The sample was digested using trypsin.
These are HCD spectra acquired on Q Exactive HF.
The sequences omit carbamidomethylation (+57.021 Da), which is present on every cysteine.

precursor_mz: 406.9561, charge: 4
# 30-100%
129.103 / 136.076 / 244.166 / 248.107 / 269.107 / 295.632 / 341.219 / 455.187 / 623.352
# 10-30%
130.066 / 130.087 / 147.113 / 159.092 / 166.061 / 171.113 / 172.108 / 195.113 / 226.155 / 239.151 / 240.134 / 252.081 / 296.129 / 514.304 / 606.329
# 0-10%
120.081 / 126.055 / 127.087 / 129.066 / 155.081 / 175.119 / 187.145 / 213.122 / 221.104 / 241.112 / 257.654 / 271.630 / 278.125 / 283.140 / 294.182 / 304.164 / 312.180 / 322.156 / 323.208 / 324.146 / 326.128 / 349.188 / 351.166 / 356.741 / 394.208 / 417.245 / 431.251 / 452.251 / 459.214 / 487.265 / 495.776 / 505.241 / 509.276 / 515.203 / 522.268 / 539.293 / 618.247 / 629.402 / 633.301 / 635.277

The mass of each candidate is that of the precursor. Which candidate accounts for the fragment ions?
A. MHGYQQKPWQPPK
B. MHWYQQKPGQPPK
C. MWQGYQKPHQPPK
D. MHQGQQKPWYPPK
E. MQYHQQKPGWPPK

The peptide is MHWYQQKPGQPPK (B).

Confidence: confident
Fragment assignments: 129.103: y1-H2O | 341.219: y3 | 269.107: b2 | 244.166: y2 | 455.187: b3 | 136.076: imm Y | 623.352: y6 | 147.113: y1 | 606.329: y6-NH3 | 226.155: y2-H2O | 130.087: y1-NH3 | 159.092: imm W | 171.113: y3^2+ | 195.113: int. PP | 283.140: int. PGQ | 241.112: a2 | 618.247: b4 | 495.776: y9-NH3^2+ | 452.251: y4-NH3 | 324.146: int. HW | 127.087: int. PG-CO | 155.081: int. PG | 323.208: y3-H2O | 312.180: y6^2+ | 509.276: y5-NH3